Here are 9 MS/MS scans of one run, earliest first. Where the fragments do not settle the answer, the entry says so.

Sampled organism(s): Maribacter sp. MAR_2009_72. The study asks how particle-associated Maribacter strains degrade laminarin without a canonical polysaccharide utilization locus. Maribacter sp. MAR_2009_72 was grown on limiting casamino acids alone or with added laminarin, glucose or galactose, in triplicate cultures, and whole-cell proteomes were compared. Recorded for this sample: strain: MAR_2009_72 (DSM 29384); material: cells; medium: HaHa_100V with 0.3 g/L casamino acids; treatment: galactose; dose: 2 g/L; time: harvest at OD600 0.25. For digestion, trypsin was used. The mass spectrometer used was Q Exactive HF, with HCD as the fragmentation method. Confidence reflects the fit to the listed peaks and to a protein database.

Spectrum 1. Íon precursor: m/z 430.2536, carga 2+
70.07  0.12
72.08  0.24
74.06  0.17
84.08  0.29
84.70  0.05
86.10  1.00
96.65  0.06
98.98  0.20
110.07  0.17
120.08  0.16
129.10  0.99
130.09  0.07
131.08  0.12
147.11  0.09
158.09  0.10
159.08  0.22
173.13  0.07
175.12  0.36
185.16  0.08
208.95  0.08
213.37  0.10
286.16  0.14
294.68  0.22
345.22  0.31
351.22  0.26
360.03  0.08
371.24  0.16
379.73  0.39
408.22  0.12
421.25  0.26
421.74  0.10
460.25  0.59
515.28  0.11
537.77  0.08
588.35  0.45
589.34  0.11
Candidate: TGLKDAVR
How sure: 0.95
Precursor mass error: +0.4 ppm; Explained intensity: 64%; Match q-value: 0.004
Ions assigned:
* 72.08 = imm. V
* 74.06 = a1
* 84.08 = imm. K-NH3
* 86.10 = imm. L/I
* 131.08 = a2
* 158.09 = y1-NH3
* 159.08 = b2
* 175.12 = y1
* 286.16 = y5-NH3++
* 294.68 = y5++
* 345.22 = y3
* 351.22 = y6++
* 379.73 = y7++
* 421.25 = p-H2O++
* 460.25 = y4
* 515.28 = b5
* 588.35 = y5

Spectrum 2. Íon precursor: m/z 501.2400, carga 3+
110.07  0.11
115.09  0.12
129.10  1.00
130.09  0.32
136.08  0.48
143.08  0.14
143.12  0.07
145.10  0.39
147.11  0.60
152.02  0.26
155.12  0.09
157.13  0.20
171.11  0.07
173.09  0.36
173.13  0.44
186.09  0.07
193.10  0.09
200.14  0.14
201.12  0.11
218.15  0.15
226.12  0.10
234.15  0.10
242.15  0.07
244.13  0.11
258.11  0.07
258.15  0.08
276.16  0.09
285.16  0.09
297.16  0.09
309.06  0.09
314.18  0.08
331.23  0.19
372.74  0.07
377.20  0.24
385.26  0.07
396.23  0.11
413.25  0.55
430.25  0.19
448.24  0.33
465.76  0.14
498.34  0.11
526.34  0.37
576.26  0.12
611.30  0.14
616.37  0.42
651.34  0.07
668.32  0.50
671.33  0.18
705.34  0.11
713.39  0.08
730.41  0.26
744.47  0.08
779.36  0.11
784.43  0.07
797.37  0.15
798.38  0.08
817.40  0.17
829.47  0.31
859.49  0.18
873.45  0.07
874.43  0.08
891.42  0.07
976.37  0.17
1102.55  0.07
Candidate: not identified

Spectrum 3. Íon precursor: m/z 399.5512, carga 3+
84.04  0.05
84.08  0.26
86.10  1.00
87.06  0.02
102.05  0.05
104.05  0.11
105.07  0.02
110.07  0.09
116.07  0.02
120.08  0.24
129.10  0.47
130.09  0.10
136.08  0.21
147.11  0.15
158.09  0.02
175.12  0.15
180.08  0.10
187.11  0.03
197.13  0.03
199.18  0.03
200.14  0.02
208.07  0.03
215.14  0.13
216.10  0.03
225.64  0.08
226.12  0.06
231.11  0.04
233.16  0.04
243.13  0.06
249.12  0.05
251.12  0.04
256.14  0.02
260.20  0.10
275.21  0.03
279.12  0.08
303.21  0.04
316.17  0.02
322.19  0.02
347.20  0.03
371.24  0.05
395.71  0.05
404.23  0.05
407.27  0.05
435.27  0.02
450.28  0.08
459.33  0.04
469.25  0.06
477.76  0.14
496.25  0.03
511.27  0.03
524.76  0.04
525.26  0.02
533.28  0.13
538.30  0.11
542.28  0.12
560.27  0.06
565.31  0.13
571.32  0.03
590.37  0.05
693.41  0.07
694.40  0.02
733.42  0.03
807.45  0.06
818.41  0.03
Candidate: SQKDTVMFIK
How sure: 0.90
Precursor mass error: +3.9 ppm; Explained intensity: 49%; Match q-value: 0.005
Ions assigned:
* 84.04 = imm. Q-NH3
* 84.08 = imm. K-NH3
* 86.10 = imm. L/I
* 104.05 = imm. M
* 120.08 = imm. F
* 129.10 = y1-H2O
* 130.09 = y1-NH3
* 147.11 = y1
* 216.10 = b2
* 260.20 = y2
* 407.27 = y3
* 538.30 = y4
* 560.27 = b5

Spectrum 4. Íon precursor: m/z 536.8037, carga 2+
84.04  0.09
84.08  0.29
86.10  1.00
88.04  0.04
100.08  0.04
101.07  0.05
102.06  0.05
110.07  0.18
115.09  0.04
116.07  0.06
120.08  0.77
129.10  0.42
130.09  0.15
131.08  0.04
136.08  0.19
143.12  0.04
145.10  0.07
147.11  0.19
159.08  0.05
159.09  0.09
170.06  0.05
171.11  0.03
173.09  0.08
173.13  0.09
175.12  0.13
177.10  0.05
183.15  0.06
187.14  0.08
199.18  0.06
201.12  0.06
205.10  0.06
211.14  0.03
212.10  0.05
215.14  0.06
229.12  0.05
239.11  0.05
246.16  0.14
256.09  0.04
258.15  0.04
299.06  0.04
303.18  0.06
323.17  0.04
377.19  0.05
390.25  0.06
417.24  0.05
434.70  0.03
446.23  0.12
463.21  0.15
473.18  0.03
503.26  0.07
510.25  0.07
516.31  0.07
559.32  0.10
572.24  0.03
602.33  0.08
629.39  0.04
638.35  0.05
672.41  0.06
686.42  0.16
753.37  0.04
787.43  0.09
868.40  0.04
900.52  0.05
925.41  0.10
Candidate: EGSIGLVIER
How sure: 0.85
Precursor mass error: +0.4 ppm; Explained intensity: 26%; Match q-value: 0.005
Ions assigned:
* 84.04 = imm. E-H2O
* 86.10 = imm. L/I
* 102.06 = a1
* 159.08 = a2
* 175.12 = y1
* 256.09 = b3-H2O
* 258.15 = GSI internal
* 417.24 = y3
* 516.31 = y4
* 629.39 = y5
* 638.35 = b7-H2O
* 686.42 = y6

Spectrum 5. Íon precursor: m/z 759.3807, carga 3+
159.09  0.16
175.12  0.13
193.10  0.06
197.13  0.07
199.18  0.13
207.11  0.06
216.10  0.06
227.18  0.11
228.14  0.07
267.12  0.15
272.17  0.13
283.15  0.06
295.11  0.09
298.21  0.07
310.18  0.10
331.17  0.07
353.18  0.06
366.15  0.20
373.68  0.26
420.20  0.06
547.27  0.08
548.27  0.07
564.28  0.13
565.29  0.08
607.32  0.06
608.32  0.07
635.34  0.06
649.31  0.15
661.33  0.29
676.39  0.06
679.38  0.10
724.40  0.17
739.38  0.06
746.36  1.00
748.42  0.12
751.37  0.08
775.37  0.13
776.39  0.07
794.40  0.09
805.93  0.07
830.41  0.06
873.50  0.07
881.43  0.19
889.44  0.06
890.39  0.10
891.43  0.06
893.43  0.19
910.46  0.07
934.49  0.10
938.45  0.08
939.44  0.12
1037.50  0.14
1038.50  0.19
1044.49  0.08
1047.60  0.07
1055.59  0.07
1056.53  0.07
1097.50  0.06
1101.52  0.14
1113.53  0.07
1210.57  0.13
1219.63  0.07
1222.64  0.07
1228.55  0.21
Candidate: no confident match

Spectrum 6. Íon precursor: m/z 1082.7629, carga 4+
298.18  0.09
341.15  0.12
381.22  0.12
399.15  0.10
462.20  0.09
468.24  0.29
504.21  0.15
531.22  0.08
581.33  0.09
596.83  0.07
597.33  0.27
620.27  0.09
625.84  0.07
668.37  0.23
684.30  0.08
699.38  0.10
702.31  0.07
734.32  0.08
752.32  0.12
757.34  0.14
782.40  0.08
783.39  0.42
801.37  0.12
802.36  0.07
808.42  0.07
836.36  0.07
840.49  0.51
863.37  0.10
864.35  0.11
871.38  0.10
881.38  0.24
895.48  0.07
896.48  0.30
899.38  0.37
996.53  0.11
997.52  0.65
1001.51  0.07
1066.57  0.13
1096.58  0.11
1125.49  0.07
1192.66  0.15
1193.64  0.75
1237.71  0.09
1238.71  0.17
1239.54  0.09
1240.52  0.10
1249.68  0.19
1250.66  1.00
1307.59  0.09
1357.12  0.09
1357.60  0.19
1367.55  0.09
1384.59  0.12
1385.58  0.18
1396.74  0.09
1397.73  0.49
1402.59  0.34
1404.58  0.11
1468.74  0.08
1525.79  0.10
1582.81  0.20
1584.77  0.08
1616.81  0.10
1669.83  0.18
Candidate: AAIRDDDPVIFM[+15.9949]ESEQMYGDKGEVPEGDYTIPLGVADIR
How sure: 0.20
Runners-up: AAIRDDDPVIFMESEQM[+15.9949]YGDKGEVPEGDYTIPLGVADIR, 0.10
Ions assigned, taking the likeliest candidate:
* 757.34 = b7
* 808.42 = y15++
* 840.49 = y8
* 1066.57 = b10
* 1307.59 = b23++
* 1357.12 = b24++

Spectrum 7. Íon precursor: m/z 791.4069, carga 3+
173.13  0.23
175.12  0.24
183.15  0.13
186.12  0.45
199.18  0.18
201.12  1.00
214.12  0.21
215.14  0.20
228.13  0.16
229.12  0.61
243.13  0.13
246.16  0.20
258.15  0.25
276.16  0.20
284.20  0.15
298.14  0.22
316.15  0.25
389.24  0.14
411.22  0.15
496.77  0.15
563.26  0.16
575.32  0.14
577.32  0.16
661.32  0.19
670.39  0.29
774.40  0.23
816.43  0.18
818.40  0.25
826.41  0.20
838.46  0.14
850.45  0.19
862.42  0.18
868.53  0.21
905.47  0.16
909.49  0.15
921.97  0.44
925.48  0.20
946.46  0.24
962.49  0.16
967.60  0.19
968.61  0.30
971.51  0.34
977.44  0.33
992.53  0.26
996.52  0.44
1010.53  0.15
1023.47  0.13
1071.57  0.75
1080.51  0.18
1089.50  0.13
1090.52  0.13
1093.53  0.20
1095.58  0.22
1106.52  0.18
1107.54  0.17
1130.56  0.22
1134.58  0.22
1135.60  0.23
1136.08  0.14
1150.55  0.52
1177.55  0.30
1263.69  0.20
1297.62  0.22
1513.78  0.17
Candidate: unidentified

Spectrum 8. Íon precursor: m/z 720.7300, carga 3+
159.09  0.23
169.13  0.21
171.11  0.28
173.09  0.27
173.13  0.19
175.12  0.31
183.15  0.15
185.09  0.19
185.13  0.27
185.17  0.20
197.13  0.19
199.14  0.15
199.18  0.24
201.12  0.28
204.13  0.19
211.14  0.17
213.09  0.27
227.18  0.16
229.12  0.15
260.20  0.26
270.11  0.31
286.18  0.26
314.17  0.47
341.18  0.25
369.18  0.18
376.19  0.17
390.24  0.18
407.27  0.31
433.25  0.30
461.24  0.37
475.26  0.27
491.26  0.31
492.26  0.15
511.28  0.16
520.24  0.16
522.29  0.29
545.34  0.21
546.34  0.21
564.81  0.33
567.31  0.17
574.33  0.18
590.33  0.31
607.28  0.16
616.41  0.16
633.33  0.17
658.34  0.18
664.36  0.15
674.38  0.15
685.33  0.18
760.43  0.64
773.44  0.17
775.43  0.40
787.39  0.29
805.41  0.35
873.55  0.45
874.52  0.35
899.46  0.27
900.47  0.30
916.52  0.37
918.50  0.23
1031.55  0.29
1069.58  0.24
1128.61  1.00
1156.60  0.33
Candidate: no reliable match

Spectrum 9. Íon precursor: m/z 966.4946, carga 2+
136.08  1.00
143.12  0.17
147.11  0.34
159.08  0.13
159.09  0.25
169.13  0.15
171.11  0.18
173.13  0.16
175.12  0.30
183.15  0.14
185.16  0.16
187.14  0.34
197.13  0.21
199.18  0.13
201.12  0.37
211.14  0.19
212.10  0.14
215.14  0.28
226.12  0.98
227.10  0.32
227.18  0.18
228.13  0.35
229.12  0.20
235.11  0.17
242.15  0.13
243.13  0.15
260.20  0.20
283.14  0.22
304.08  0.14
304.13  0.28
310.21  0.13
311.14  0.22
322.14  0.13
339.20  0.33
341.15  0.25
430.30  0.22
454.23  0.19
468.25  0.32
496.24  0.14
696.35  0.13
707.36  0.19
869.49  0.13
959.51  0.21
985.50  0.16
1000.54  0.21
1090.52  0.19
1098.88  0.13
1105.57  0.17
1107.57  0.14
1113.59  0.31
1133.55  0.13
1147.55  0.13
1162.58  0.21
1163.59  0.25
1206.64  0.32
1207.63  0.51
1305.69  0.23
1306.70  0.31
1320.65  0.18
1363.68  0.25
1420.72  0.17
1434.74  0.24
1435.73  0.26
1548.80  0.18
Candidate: none found